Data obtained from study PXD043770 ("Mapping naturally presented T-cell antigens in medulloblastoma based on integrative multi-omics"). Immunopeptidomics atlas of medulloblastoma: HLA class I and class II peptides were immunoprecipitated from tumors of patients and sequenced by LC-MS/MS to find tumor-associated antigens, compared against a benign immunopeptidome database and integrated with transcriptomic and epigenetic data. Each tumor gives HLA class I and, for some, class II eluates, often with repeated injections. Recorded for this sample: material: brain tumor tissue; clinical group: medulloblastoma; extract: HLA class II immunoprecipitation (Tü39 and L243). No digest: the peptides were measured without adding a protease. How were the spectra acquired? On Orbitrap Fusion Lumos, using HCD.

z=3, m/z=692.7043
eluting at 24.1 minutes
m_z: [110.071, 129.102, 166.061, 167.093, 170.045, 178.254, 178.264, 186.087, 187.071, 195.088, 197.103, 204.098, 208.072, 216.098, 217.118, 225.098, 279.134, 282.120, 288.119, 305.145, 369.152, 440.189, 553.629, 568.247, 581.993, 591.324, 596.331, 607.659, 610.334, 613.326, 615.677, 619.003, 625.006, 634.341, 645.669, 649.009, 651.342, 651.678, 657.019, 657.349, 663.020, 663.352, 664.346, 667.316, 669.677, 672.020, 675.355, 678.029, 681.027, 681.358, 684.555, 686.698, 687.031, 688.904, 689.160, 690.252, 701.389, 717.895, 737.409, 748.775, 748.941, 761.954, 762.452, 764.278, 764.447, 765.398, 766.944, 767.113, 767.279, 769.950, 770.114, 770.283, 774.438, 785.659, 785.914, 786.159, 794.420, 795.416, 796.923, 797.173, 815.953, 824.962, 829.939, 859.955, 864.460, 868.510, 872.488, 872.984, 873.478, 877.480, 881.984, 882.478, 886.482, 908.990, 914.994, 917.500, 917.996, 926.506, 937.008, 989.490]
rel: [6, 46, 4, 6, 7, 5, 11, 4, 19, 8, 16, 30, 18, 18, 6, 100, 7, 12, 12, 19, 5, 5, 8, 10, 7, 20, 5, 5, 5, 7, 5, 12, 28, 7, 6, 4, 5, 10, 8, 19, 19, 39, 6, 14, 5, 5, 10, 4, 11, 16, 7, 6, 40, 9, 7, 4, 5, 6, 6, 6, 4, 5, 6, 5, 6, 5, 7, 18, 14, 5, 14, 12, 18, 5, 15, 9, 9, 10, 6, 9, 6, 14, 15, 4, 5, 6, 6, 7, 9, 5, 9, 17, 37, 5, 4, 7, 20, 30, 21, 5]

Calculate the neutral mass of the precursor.
2075.091 Da = 3 × (m/z − 1.00728).

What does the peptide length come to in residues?
Number of residues: 21.

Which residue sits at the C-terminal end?
It is alanine (A).

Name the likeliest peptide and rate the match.
SHGSAQVKGHGKKVADALTNA
Confidence: very high
Other contenders: none in contention

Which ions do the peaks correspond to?
110.071 = Imm-H, 167.093 = internal HG-CO, 186.087 = y(2)-H2O+, 187.071 = y(2)-NH3+, 195.088 = internal HG, 197.103 = a(2)+, 204.098 = y(2)+, 216.098 = internal TN, 225.098 = b(2)+, 282.120 = b(3)+, 288.119 = y(3)-NH3+, 305.145 = y(3)+, 369.152 = b(4)+, 440.189 = b(5)+, 568.247 = b(6)+, 667.316 = b(7)+, 686.698 = precursor-H2O+++, 687.031 = precursor-NH3+++, 701.389 = b(14)++, 785.914 = b(16)-NH3++, 794.420 = b(16)++, 795.416 = b(8)+, 829.939 = b(17)++, 877.480 = b(18)-H2O++, 886.482 = b(18)++, 917.500 = y(19)-H2O++, 917.996 = y(19)-NH3++, 926.506 = y(19)++, 937.008 = b(19)++, 989.490 = b(10)+

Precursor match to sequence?
m/z (calc) = 692.7030; error = +1.9 ppm.

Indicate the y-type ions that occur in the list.
y2, y3 and y19.

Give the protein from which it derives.
Hemoglobin subunit alpha (HBA1, P69905), residues 50 to 70.